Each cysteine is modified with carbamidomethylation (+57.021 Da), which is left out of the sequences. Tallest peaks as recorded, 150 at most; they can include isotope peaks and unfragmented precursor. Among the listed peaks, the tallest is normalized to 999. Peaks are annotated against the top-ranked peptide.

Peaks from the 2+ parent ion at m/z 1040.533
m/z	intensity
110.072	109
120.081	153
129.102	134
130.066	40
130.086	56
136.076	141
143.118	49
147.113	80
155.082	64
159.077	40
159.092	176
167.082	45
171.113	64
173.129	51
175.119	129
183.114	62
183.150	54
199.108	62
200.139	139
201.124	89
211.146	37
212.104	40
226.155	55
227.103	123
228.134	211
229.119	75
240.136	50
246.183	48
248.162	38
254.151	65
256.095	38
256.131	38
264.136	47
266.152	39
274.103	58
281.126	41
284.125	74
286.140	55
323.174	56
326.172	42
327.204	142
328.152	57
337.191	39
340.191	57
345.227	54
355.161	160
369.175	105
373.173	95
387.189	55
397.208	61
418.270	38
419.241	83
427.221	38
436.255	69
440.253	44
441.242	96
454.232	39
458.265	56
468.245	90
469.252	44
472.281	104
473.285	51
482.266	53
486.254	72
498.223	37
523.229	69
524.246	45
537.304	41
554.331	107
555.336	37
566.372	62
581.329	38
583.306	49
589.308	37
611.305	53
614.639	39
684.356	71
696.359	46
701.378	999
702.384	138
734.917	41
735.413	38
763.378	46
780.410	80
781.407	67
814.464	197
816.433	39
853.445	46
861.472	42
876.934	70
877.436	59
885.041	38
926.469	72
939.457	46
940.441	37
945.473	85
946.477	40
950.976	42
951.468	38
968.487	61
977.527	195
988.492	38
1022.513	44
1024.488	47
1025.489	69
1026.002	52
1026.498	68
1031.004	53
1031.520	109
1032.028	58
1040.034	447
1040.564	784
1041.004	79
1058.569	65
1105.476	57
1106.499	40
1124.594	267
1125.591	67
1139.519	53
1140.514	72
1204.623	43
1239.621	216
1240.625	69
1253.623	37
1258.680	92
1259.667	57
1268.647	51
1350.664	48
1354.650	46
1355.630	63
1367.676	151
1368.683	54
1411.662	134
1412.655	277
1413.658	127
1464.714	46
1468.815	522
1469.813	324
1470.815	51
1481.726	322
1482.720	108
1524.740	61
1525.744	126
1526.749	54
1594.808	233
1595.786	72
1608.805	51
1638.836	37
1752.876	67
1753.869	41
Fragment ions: y1 +R (175.119) | y3 +GI (345.227) | y6 +PMQ (701.378) | y7 +I (814.464) | y8 +Y (977.527) | y9 +F (1124.594) | y10 +D (1239.621) | y11 +Q (1367.676) | y12 +N (1481.726) | y13 +L (1594.808) | y16^2+ +GTV (926.469) | b2 +LD (229.119) | b3 +G (286.140) | b4 +T (387.189) | b5 +V (486.254) | y6-NH3 (684.356) | y10-H2O^2+ (611.305) | y11-NH3 (1350.664) | b4-H2O (369.175) | b5-H2O (468.245) | b6-H2O (581.329) | b7-NH3 (696.359) | a2 (201.124) | a5 (458.265) | precursor-H2O^2+ (1031.520) | internal GI-CO (143.118) | internal GT (159.077) | internal GI (171.113) | internal IP-CO (183.150) | internal LN-CO (200.139) | internal IP (211.146) | internal LN (228.134) | internal DGT-H2O (256.095) | internal DGT (274.103) | internal VLN (327.204) | internal DGTV (373.173) | immonium F (120.081) | immonium Y (136.076) | b5-H2O 13C (469.252) | y6 13C (702.384) | precursor-H2O^2+ 13C (1032.028) | y9 13C (1125.591) | y10 13C (1240.625) | y11 13C (1368.683) | y12 13C (1482.720)
Best match: LDGTVLNQDFYIPMQGIR
Conf.: 99%
Mods: none | Formula: C93H146N24O28S | Bond coverage: 13 of 17 | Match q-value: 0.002 | Protein: Alanine/arginine aminopeptidase (AAP1, P37898) | Location: 740-757 | Protein's organism: Saccharomyces cerevisiae | Peptide ends: one end was not made by the enzyme | Order taken from the database: L1-D2, P13-Q15, G16-I17

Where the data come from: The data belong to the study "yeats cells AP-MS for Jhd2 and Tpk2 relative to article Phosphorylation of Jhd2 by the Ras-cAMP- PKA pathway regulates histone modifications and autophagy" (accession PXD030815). Organism: Saccharomyces cerevisiae. Sample conditions: material: affinity-purified protein complexes from cell lysate; medium: YPD rich medium; time: grown to OD600 1.0; extract: anti-FLAG or IgG bead affinity purification, on-bead trypsin digest. The enzyme used for digestion was trypsin. MS instrument: Q Exactive HF | fragmentation: HCD.